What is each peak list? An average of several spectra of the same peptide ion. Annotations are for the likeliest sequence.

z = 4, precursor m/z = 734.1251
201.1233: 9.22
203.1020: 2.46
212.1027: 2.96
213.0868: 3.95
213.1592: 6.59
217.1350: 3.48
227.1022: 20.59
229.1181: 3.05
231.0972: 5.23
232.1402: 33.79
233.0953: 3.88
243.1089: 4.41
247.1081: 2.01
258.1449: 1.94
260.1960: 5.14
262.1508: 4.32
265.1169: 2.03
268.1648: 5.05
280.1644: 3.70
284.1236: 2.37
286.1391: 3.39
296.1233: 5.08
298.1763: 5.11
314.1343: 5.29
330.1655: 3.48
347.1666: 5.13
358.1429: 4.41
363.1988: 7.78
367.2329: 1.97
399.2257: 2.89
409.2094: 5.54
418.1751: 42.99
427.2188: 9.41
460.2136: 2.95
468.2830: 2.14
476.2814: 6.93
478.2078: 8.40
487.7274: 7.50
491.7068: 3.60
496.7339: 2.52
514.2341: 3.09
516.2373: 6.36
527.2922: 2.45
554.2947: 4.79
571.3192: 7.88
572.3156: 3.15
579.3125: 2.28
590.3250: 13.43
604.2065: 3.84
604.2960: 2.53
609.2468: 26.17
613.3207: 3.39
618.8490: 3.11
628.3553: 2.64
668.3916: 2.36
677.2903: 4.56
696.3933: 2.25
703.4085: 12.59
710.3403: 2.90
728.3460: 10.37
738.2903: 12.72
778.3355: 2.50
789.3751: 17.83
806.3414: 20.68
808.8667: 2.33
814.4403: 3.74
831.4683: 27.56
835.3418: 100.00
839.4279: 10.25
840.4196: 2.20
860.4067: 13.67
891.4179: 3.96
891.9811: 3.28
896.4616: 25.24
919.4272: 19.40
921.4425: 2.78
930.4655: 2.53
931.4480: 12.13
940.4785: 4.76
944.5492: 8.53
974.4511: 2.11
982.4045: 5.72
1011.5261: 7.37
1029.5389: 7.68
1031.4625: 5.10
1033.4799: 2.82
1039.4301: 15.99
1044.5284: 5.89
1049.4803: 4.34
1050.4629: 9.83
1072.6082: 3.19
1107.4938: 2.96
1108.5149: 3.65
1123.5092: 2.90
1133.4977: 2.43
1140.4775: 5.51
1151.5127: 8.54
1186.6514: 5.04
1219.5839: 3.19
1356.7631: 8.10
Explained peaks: 258.1449 = SIG internal | 262.1508 = y2 | 296.1233 = PES-H2O internal | 314.1343 = PES internal | 330.1655 = ESI internal | 363.1988 = y3 | 427.2188 = PESI internal | 460.2136 = b7 2+ | 476.2814 = y4 | 514.2341 = b4 | 572.3156 = y5-H2O | 590.3250 = y5 | 677.2903 = b5 | 703.4085 = y6 | 778.3355 = a6 | 789.3751 = b13 2+ | 806.3414 = b6 | 808.8667 = b14-H2O 2+ | 814.4403 = y7-NH3 | 831.4683 = y7 | 891.4179 = a7 | 891.9811 = y16 2+ | 919.4272 = b7 | 931.4480 = b16 2+ | 940.4785 = y24 3+ | 944.5492 = y8 | 1050.4629 = b8 | 1072.6082 = y9 | 1123.5092 = a9 | 1133.4977 = b9-H2O | 1151.5127 = b9 | 1186.6514 = y10 | 1356.7631 = y12
Interpretation: NRENYEIMTPESIGLNQIQLNLTSR - 99%
PTMs: none; Molecular formula: C124H205N37O43S; Matched intensity: 32%; Source protein: 2-isopropylmalate synthase (leuA, P09151); Protein positions: 307-331; Species: Escherichia coli

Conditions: Sample origin: Escherichia coli. Note that fragmentation was by HCD.